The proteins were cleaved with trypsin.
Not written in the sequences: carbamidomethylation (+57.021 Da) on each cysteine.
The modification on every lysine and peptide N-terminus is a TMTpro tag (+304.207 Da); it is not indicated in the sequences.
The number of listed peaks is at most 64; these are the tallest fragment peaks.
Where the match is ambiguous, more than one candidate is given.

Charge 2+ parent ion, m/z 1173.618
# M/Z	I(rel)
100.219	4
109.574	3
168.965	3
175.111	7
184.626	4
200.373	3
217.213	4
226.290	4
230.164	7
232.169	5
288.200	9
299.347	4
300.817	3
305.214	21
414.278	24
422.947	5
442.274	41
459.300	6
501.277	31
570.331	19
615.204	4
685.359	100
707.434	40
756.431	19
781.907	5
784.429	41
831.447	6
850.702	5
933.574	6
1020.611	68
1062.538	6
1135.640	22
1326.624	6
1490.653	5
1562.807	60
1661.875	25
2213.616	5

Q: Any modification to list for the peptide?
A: The answer is no.

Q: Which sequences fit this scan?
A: HQDVPSQDDSKPTQR
Confidence in the match: 99%
Lower-ranked matches: none

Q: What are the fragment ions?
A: 305.214 = whole tag; 414.278 = a1+; 442.274 = b1+; 501.277 = y4+; 570.331 = b2+; 685.359 = b3+; 756.431 = a4+; 781.907 = y11++; 784.429 = b4+; 831.447 = y12++; 933.574 = y5+; 1020.611 = y6+; 1135.640 = y7+; 1326.624 = b9+; 1562.807 = y11+; 1661.875 = y12+

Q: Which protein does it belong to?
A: L-aminoadipate-semialdehyde dehydrogenase-phosphopantetheinyl transferase (AASDHPPT, Q9NRN7), residues 253 to 267.

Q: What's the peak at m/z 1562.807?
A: m/z 1562.807 corresponds to y11+, i.e. the last 11 residues (PSQDDSKPTQR), charge 1+.

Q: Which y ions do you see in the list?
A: y4, y5, y6, y7, y11 and y12.

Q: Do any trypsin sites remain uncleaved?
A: Zero missed sites.